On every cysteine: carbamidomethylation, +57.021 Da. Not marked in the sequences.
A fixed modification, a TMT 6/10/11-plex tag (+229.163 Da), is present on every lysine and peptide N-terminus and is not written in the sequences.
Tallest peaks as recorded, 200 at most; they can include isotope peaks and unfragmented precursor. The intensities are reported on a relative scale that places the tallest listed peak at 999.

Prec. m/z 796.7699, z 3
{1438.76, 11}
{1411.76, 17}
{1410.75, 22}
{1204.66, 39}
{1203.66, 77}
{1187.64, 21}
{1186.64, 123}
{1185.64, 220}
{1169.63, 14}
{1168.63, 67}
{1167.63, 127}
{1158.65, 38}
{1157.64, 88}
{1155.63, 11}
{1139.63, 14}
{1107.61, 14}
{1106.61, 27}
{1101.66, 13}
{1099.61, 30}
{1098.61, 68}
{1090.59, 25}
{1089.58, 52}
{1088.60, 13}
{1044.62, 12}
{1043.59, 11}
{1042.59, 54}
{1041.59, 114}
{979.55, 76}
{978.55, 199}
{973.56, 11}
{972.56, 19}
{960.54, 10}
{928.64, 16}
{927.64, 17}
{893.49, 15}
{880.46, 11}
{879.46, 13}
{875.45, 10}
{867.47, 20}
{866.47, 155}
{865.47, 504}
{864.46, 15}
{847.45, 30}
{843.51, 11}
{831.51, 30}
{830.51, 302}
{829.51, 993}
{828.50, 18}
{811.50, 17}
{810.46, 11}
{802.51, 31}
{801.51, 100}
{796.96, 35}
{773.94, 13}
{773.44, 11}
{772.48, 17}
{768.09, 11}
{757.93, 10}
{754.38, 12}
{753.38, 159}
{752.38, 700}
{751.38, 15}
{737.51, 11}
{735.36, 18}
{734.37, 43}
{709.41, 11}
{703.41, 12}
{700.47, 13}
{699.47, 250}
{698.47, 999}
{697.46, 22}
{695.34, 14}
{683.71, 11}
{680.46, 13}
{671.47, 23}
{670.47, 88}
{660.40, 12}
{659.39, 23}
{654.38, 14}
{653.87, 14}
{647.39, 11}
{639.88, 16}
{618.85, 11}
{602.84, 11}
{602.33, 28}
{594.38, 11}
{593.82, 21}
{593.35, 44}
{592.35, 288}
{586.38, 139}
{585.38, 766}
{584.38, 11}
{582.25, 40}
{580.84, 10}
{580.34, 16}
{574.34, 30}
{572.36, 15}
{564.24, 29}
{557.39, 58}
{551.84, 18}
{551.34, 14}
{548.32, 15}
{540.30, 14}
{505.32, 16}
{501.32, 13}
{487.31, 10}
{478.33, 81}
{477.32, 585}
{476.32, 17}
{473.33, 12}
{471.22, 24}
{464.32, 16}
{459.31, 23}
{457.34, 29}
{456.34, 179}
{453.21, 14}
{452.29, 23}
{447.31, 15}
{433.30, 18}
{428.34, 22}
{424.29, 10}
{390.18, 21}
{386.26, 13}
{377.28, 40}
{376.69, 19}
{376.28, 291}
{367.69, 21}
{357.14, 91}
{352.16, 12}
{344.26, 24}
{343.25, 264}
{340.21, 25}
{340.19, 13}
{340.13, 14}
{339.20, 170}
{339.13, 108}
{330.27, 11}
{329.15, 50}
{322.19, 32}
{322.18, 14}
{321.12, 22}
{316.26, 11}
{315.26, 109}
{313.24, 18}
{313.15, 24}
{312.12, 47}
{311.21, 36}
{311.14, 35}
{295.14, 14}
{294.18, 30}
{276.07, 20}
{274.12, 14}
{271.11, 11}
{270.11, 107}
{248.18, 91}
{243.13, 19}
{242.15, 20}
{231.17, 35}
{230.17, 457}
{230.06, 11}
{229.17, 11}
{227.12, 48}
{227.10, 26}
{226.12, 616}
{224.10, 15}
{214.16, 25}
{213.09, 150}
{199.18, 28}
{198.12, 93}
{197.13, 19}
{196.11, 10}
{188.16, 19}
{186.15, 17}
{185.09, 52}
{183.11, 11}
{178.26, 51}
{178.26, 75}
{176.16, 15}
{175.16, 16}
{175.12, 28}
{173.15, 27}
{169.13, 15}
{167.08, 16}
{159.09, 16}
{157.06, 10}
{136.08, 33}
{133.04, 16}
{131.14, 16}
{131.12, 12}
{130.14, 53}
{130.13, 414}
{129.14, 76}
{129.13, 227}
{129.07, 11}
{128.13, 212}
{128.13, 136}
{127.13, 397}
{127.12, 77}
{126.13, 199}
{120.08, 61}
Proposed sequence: IIELMPDGSPQIICDTK
Estimated probability: 0.99
Next best: none in contention
PTMs: only the fixed ones
Formula: C99[13C]8H180N22[15N]2O32S2
Monoisotopic mass: 2387.2846 Da
Precursor error: +1.4 ppm
Explained intensity: 87%
Cleavages seen: 15 of 16
Observed mass: 2387.288 Da
Order not shown by the fragments: P6-D7
Assignments: y1 (376.28), y2 (477.32), y3 (592.35), y4 (752.38), y4^2 (376.69), y5 (865.47), y6 (978.55), y7 (1106.61), y8 (1203.66), y8^2 (602.33), b1 (343.25), b2 (456.34), b3 (585.38), b4 (698.47), b5 (829.51), b7 (1041.59), b8 (1098.61), b9 (1185.64), b11 (1410.75), y2-H2O (459.31), y3-H2O (574.34), y4-H2O (734.37), y4-NH3 (735.36), y4-H2O^2 (367.69), y5-H2O (847.45), y6-H2O (960.54), y7-H2O (1088.60), y7-NH3 (1089.58), y8-NH3^2 (593.82), b4-H2O (680.46), b5-H2O (811.50), b9-H2O (1167.63), a1 (315.26), a2 (428.34), a3 (557.39), a4 (670.47), a5 (801.51), a9 (1157.64), SP-H2O internal (167.08), SP internal (185.09), PQ-CO internal (198.12), PD internal (213.09), QI-CO internal (214.16), PQ internal (226.12), QI internal (242.15), IE internal (243.13), PDG internal (270.11), IC internal (274.12), CD internal (276.07), SPQ-H2O internal (295.14), SPQ internal (313.15), PQI internal (339.20), PDGS internal (357.14), PQII internal (452.29), PDGSPQ internal (582.25), imm C(cam) (133.04), intact tag (230.17), reporter (126.13), reporter (127.12), reporter (127.13), reporter (128.13), reporter (128.13), reporter (129.13), reporter (129.14), reporter (130.13), reporter (130.14), reporter (131.14), PQ internal iso1 (227.12), intact tag iso1 (231.17), PDG internal iso1 (271.11), a1 iso1 (316.26), PQI internal iso1 (340.21), b1 iso1 (344.26), y1 iso1 (377.28), b2 iso1 (457.34), y2 iso1 (478.33), b3 iso1 (586.38), y3 iso1 (593.35), y8^2 iso1 (602.84), a4 iso1 (671.47), b4 iso1 (699.47), b4 iso2 (700.47), y4 iso1 (753.38), y4 iso2 (754.38), a5 iso1 (802.51), b5 iso1 (830.51), b5 iso2 (831.51), y5 iso1 (866.47), y5 iso2 (867.47), y6 iso1 (979.55), b7 iso1 (1042.59), b7 iso2 (1043.59), y7-NH3 iso1 (1090.59), b8 iso1 (1099.61), y7 iso1 (1107.61), a9 iso1 (1158.65), b9-H2O iso1 (1168.63), b9-H2O iso2 (1169.63), b9 iso1 (1186.64), b9 iso2 (1187.64), y8 iso1 (1204.66), b11 iso1 (1411.76)

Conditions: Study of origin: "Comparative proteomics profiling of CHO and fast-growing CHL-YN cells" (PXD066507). In terms of species, the sample is from Cricetulus griseus. Protease used: trypsin. The spectra come from Orbitrap Fusion Lumos, and fragmentation was by HCD.